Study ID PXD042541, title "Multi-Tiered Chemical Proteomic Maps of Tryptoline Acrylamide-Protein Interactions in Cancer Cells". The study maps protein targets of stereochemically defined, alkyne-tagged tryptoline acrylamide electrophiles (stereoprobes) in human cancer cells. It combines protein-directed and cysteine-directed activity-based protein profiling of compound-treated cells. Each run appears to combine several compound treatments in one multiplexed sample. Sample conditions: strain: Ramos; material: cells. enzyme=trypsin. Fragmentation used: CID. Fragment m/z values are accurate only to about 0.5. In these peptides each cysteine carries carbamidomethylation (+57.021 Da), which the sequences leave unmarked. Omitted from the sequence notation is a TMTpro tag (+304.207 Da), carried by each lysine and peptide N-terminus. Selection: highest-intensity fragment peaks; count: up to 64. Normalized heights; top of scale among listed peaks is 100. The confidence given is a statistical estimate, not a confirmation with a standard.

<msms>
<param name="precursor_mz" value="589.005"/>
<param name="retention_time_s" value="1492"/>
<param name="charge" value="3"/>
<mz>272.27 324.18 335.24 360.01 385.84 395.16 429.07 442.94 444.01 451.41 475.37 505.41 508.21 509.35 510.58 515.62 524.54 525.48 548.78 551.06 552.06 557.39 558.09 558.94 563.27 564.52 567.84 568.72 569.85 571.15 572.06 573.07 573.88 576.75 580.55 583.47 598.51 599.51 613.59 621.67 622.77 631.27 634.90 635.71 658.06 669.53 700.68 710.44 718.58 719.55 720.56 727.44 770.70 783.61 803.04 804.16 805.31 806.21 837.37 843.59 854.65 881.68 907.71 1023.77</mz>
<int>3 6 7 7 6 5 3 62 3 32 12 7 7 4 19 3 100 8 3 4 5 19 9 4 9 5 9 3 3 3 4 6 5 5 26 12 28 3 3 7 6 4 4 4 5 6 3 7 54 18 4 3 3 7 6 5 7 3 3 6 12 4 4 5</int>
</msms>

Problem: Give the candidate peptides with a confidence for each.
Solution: AEQHNYPGIK
Confidence: very high

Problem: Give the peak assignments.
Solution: y1 (451.41), y2 (564.52), y4 (718.58), y5 (881.68), b2 (505.41), b5++ (442.94), b6++ (524.54), b7++ (573.07), b9++ (658.06), precursor-H2O+++ (583.47), y4 M+1 (719.55)

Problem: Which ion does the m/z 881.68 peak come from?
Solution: Peak m/z 881.68 -> y5: the last 5 residues (YPGIK), charge 1+.

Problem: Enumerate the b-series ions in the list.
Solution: b2, b5, b6, b7 and b9.

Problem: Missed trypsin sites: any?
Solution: The peptide contains none.